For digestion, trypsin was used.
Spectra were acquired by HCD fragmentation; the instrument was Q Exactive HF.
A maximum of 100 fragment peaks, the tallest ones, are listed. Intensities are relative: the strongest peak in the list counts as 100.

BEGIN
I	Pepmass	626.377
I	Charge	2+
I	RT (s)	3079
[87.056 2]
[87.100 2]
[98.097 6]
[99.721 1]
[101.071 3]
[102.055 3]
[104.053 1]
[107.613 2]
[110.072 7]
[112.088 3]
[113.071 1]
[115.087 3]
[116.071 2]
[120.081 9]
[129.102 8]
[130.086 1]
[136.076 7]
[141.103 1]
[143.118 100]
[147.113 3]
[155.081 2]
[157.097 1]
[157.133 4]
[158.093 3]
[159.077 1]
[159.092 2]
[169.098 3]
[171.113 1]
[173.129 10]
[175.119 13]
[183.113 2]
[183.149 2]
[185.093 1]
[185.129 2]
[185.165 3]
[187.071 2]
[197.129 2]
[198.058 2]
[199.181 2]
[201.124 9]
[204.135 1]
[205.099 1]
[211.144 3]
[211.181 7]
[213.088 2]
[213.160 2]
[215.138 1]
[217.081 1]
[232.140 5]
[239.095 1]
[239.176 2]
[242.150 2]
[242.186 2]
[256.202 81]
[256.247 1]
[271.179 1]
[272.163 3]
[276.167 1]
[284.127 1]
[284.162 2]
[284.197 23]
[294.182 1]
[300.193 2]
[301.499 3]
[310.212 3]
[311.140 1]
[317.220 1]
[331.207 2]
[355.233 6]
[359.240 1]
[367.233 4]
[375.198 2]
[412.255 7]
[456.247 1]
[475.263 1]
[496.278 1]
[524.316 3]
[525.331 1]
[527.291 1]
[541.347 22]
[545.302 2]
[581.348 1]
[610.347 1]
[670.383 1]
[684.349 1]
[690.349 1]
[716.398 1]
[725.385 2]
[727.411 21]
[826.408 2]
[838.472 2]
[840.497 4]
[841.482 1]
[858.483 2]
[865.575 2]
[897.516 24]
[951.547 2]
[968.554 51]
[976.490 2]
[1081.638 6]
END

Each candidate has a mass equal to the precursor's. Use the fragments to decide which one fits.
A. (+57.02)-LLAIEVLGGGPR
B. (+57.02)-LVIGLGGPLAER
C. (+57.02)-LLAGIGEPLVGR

Answer: C
b and y ion matches: 7 for A, 4 for B and 14 for C.

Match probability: 85%
Explained peaks: 102.055 [imm. E]; 112.088 [imm. R-NH3]; 129.102 [internal-VG-CO]; 143.118 [a1]; 157.097 [internal-VG]; 157.133 [internal-LA-CO]; 158.093 [y1-NH3]; 159.077 [internal-GE-CO]; 171.113 [b1]; 175.119 [y1]; 183.149 [internal-PL-CO]; 185.129 [internal-LA]; 185.165 [internal-LV-CO]; 187.071 [internal-GE]; 211.144 [internal-PL]; 213.160 [internal-LV]; 232.140 [y2]; 242.150 [internal-LAG]; 256.202 [a2]; 284.127 [internal-GEP]; 284.197 [b2]; 310.212 [internal-PLV]; 331.207 [y3]; 355.233 [b3]; 367.233 [internal-PLVG]; 412.255 [b4]; 524.316 [y5-NH3]; 541.347 [y5]; 670.383 [y6]; 727.411 [y7]; 840.497 [y8]; 897.516 [y9]; 968.554 [y10]; 1081.638 [y11]